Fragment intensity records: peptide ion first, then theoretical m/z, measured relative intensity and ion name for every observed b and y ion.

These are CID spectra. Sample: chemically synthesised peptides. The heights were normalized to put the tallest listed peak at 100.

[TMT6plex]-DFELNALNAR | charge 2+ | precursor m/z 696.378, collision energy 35
  246.156	4 y2+
  345.197	55 b1+
  360.199	5 y3+
  473.283	10 y4+
  492.266	23 b2+
  544.320	15 y5+
  621.308	100 b3+
  658.363	30 y6+
  734.392	37 b4+
  771.447	79 y7+
  848.435	52 b5+
  900.490	32 y8+
  919.472	70 b6+
  1032.556	33 b7+
  1047.558	76 y9+
  1146.599	22 b8+
  1217.636	21 b9+

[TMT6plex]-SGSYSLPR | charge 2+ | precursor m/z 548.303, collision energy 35
  175.119	12 y1+
  272.172	19 y2+
  317.202	9 b1+
  318.179	1 y5++
  374.224	6 b2+
  385.256	6 y3+
  390.206	1 y7++
  461.256	12 b3+
  472.288	9 y4+
  624.319	19 b4+
  635.351	8 y5+
  711.351	80 b5+
  722.383	7 y6+
  779.405	30 y7+
  824.435	100 b6+
  921.488	12 b7+

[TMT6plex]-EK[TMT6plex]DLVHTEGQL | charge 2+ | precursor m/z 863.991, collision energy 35
  359.213	2 b1+
  446.225	1 y4+
  522.329	5 b5++
  547.272	3 y5+
  590.858	28 b6++
  641.382	14 b7++
  684.331	28 y6+
  684.888	11 y10++
  705.903	50 b8++
  716.471	3 b2+
  734.414	22 b9++
  783.400	8 y7+
  798.443	100 b10++
  831.498	47 b3+
  896.484	14 y8+
  944.582	17 b4+
  1011.511	1 y9+
  1043.650	33 b5+
  1180.709	11 b6+
  1281.757	1 b7+
  1368.768	2 y10+